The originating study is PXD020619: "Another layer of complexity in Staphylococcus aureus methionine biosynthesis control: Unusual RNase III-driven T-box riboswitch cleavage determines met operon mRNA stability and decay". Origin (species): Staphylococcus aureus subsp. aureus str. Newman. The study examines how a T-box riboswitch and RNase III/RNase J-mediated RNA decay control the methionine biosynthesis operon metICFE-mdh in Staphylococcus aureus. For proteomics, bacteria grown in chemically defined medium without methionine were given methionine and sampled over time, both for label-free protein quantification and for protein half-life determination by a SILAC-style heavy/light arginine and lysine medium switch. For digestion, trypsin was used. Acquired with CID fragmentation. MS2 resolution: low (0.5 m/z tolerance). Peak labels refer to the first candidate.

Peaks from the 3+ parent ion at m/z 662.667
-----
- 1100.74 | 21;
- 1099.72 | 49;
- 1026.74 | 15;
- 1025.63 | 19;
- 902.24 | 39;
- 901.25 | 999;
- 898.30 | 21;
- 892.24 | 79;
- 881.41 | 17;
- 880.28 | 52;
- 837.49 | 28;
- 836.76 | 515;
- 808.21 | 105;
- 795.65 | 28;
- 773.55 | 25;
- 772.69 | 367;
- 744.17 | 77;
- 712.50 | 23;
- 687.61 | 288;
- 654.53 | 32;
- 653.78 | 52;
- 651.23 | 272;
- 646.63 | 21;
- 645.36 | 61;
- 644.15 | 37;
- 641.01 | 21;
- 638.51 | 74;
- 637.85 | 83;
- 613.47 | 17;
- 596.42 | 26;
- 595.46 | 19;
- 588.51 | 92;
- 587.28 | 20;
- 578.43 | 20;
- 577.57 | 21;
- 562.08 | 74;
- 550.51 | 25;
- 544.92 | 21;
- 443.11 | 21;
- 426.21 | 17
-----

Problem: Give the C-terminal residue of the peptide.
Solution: Arginine, i.e. R.

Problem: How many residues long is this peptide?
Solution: 19 residues long.

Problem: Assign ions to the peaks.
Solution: 544.92 [y(9)++] | 588.51 [y(10)++ +S] | 637.85 [y(11)++ +V] | 687.61 [y(12)++ +V] | 744.17 [y(13)++ +I] | 772.69 [y(14)++ +G] | 808.21 [y(15)++ +A] | 836.76 [y(16)++ +G] | 901.25 [y(17)++ +E] | 443.11 [b(5)] | 712.50 [b(8) +GIV]

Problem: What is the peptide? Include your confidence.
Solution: GQEGAGIVVSDQNELKGER
Probability correct: 0.99
Alternative assignments: none